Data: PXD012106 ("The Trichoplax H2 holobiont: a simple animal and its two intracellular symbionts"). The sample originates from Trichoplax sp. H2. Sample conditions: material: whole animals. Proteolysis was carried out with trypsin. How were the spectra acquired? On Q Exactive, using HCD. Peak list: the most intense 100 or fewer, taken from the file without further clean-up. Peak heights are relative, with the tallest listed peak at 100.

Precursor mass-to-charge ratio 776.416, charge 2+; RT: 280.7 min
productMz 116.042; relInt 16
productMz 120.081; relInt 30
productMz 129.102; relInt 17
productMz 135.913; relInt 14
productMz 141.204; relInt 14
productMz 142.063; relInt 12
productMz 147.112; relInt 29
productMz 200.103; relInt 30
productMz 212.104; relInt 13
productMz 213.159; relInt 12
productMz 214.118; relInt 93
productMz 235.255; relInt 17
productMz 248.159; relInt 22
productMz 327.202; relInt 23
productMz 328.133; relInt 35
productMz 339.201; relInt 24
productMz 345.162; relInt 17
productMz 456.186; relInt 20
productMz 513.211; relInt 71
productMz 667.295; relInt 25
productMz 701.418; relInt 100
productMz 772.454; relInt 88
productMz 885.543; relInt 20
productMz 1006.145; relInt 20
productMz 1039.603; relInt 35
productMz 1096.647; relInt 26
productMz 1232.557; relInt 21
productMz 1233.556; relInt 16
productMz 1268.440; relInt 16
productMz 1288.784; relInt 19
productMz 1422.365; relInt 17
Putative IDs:
#1 C(pyrocam)LAQGPGLAPTGVVTK [medium, 70%]
Measured neutral mass: 1550.817 Da
Ions assigned: 129.102 -> y(1)-H2O, 147.112 -> y(1), 200.103 -> int AQ, 212.104 -> int GPG, 248.159 -> y(2), 328.133 -> b(3), 339.201 -> int PGLA, 456.186 -> b(4), 513.211 -> b(5), 667.295 -> b(7), 701.418 -> y(7), 772.454 -> y(8), 885.543 -> y(9), 1039.603 -> y(11), 1096.647 -> y(12)